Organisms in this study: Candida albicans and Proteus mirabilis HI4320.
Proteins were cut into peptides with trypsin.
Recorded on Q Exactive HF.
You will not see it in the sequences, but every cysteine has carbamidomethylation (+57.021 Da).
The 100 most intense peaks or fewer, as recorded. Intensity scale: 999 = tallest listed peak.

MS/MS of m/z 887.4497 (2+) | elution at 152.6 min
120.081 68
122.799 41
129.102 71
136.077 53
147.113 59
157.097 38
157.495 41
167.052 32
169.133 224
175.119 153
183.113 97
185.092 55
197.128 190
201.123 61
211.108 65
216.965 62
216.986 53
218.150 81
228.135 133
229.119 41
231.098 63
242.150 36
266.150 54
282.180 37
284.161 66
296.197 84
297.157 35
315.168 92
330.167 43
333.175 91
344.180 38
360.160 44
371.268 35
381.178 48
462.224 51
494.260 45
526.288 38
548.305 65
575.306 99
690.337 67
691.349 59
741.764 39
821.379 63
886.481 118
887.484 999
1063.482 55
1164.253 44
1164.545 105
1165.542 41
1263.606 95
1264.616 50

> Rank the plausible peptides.
LNSPVVTELMDLEDAK (0.99)

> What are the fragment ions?
129.102 (y1-H2O+), 147.113 (y1+), 201.123 (y2-NH3+), 211.108 (b2-NH3+), 218.150 (y2+), 228.135 (b2+), 266.150 (int SPV-H2O), 284.161 (int SPV), 296.197 (int PVV), 297.157 (b3-H2O+), 315.168 (b3+), 330.167 (int VTE), 333.175 (y3+), 344.180 (int TEL), 360.160 (int LMD), 462.224 (y4+), 494.260 (b5-NH3+), 526.288 (int PVVTE), 575.306 (y5+), 690.337 (y6+), 821.379 (y7+), 1063.482 (y9+), 1164.545 (y10+), 1165.542 (y10+ isotope), 1263.606 (y11+), 1264.616 (y11+ isotope)

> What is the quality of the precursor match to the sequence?
Error in ppm: -1.0 (calculated m/z 887.4506).